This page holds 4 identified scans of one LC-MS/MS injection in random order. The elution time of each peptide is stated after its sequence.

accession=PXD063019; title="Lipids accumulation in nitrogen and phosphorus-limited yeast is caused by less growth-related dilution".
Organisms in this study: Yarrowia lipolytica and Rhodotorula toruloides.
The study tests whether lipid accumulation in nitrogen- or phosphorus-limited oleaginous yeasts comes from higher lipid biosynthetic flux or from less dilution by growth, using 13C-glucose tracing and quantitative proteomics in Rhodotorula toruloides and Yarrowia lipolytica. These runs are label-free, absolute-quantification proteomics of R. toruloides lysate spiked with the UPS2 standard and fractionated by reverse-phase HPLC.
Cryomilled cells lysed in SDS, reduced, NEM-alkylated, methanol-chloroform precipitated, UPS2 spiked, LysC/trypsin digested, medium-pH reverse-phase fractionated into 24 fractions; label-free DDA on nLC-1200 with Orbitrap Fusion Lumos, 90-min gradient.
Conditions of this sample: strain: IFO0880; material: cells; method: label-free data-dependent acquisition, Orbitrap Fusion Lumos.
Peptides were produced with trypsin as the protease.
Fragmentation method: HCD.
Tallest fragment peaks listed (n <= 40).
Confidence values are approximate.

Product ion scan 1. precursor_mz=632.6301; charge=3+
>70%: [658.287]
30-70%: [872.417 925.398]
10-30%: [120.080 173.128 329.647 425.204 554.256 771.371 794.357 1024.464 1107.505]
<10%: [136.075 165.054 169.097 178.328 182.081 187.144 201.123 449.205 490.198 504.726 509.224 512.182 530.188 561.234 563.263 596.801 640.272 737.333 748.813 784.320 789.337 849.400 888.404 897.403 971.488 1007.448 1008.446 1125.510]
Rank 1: AGGHWLDGMVTIPAC[Nethylmaleimide]DK
Estimated confidence: 99%
Matched peaks: [(169.097, "internal-PA"), (173.128, "internal-VT-CO"), (201.123, "internal-VT"), (329.647, "y5^2"), (490.198, "y3"), (509.224, "b5"), (512.182, "internal-PAC[Nethylmaleimide]D"), (554.256, "b11-H2O^2"), (561.234, "y4"), (563.263, "b11^2"), (640.272, "y5-H2O"), (658.287, "y5"), (737.333, "b7"), (771.371, "y6"), (794.357, "b8"), (872.417, "y7"), (897.403, "a9"), (925.398, "b9"), (971.488, "y8"), (1024.464, "b10"), (1107.505, "b11-H2O"), (1125.510, "b11")]
Recorded at 76.4 min

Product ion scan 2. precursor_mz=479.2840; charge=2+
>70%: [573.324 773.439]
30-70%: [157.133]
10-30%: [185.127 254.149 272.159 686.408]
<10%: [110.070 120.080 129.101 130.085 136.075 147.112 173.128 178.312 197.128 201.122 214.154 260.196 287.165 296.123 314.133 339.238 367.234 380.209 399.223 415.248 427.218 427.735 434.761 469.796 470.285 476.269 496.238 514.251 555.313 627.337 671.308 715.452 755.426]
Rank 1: ALSLPSEIK
Estimated confidence: 99%
Matched peaks: [(129.101, "y1-H2O"), (130.085, "y1-NH3"), (147.112, "y1"), (157.133, "a2"), (173.128, "internal-LS-CO"), (185.127, "b2"), (201.122, "internal-LS"), (254.149, "b3-H2O"), (260.196, "y2"), (272.159, "b3"), (287.165, "y5^2"), (296.123, "internal-PSE-H2O"), (314.133, "internal-PSE"), (367.234, "b4-H2O"), (427.218, "internal-LPSE"), (434.761, "y8-H2O^2"), (476.269, "y4"), (555.313, "y5-H2O"), (573.324, "y5"), (686.408, "y6"), (755.426, "y7-H2O"), (773.439, "y7")]
Recorded at 53.3 min

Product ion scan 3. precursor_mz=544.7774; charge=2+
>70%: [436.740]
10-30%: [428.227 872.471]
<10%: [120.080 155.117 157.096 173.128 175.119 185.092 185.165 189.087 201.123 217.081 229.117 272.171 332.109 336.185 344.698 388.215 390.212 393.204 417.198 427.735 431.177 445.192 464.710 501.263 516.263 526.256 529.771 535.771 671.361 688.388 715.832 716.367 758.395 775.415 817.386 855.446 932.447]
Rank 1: SEPSPYRPR
Estimated confidence: 99%
Matched peaks: [(157.096, "internal-PS-CO"), (175.119, "y1"), (185.092, "internal-PS"), (189.087, "a2"), (217.081, "b2"), (272.171, "y2"), (336.185, "y5-NH3^2"), (344.698, "y5^2"), (388.215, "y6^2"), (427.735, "y7-H2O^2"), (428.227, "y7-NH3^2"), (436.740, "y7^2"), (501.263, "y8^2"), (535.771, "p-H2O^2"), (671.361, "y5-NH3"), (688.388, "y5"), (758.395, "y6-NH3"), (775.415, "y6"), (817.386, "b7"), (855.446, "y7-NH3"), (872.471, "y7")]
Recorded at 31.9 min

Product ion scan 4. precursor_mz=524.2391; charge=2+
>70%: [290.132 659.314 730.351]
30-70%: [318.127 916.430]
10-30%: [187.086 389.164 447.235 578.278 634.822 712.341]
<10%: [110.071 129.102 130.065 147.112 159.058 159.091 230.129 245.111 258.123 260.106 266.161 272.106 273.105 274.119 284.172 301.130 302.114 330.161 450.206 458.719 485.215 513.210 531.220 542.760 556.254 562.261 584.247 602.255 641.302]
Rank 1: MWAPDYHK
Estimated confidence: 99%
Matched peaks: [(110.071, "imm. H"), (129.102, "y1-H2O"), (147.112, "y1"), (159.091, "imm. W"), (230.129, "internal-WA-CO"), (258.123, "internal-WA"), (266.161, "y2-H2O"), (284.172, "y2"), (290.132, "a2"), (301.130, "internal-YH"), (318.127, "b2"), (330.161, "y5^2"), (389.164, "b3"), (447.235, "y3"), (450.206, "y7-NH3^2"), (458.719, "y7^2"), (513.210, "internal-PDYH"), (562.261, "y4"), (641.302, "y5-H2O"), (659.314, "y5"), (712.341, "y6-H2O"), (730.351, "y6"), (916.430, "y7")]
Recorded at 34.2 min